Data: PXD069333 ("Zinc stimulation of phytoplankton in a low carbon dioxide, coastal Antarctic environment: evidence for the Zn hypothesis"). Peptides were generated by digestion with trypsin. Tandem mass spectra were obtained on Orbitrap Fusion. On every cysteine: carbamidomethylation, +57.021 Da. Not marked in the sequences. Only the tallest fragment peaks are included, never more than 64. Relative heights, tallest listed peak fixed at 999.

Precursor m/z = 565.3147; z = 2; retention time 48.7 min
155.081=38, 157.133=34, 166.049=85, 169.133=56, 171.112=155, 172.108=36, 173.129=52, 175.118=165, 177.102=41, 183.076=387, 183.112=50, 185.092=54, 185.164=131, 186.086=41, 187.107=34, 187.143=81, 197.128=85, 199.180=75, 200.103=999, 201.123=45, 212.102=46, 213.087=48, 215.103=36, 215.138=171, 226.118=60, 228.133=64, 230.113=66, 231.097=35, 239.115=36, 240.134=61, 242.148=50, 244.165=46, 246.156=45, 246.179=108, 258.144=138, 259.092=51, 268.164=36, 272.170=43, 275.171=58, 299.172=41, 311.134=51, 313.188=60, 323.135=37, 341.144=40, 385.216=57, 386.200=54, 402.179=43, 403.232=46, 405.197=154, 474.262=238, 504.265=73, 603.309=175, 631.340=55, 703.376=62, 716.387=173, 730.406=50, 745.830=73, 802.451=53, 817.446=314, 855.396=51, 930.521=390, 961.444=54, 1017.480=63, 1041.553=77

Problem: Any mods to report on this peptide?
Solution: Modifications to report: none.

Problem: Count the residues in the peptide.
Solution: Residues: 10.

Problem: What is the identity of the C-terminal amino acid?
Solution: Lysine, symbol K.

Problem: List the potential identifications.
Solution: AQLTLEAQQK (very strong)

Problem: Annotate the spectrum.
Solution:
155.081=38 n/a, 157.133=34 n/a, 166.049=85 n/a, 169.133=56 n/a, 171.112=155 n/a, 172.108=36 a2, 173.129=52 n/a, 175.118=165 n/a, 177.102=41 n/a, 183.076=387 b2-NH3, 183.112=50 n/a, 185.092=54 n/a, 185.164=131 n/a, 186.086=41 n/a, 187.107=34 n/a, 187.143=81 internal LT-CO, 197.128=85 internal LT-H2O, 199.180=75 n/a, 200.103=999 b2, 201.123=45 n/a, 212.102=46 n/a, 213.087=48 n/a, 215.103=36 n/a, 215.138=171 internal LT, 226.118=60 n/a, 228.133=64 n/a, 230.113=66 n/a, 231.097=35 n/a, 239.115=36 n/a, 240.134=61 n/a, 242.148=50 internal QL, 244.165=46 n/a, 246.156=45 n/a, 246.179=108 n/a, 258.144=138 y2-NH3, 259.092=51 n/a, 268.164=36 n/a, 272.170=43 n/a, 275.171=58 y2, 299.172=41 n/a, 311.134=51 n/a, 313.188=60 b3, 323.135=37 n/a, 341.144=40 n/a, 385.216=57 y3-H2O, 386.200=54 y3-NH3, 402.179=43 n/a, 403.232=46 y3, 405.197=154 n/a, 474.262=238 y4, 504.265=73 n/a, 603.309=175 y5, 631.340=55 n/a, 703.376=62 n/a, 716.387=173 y6, 730.406=50 n/a, 745.830=73 n/a, 802.451=53 n/a, 817.446=314 y7, 855.396=51 n/a, 930.521=390 y8, 961.444=54 n/a, 1017.480=63 n/a, 1041.553=77 y9-NH3

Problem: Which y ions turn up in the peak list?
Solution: y2, y3, y4, y5, y6, y7 and y8.